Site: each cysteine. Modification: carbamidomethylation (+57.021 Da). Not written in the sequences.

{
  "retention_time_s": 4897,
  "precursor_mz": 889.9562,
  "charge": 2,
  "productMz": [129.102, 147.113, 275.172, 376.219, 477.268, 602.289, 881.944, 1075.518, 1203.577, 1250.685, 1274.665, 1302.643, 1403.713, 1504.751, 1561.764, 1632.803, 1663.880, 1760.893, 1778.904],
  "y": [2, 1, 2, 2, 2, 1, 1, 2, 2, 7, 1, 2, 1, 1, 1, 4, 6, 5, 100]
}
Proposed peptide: DLANDGYRAVQVTTGAK
Confidence: very strong, 99%
PTMs: none; Molecular formula: C75H123N23O27; Precursor mass error: +1.1 ppm; Matched intensity: 94%; Bonds covered: 9 of 16; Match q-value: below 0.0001
Ion assignments: y1-H2O at 129.10, y1 at 147.11, y3 at 275.17, y4 at 376.22, y5 at 477.27, b11++ at 602.29, b10 at 1075.52, b11 at 1203.58, y12 at 1250.69, b12 at 1302.64, b14 at 1504.75, b15 at 1561.76, b16 at 1632.80, y16 at 1663.88, prec at 1778.90

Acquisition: In terms of species, the sample is from Salmonella enterica subsp. enterica serovar Typhimurium str. 14028S. Experimental condition: strain: 14028s (NCTC 12023); genotype: wild type; material: whole cell lysate; treatment: growth temperature 20 °C; medium: LB medium. Proteins were subjected to digestion with trypsin. Analysis was carried out on Q Exactive.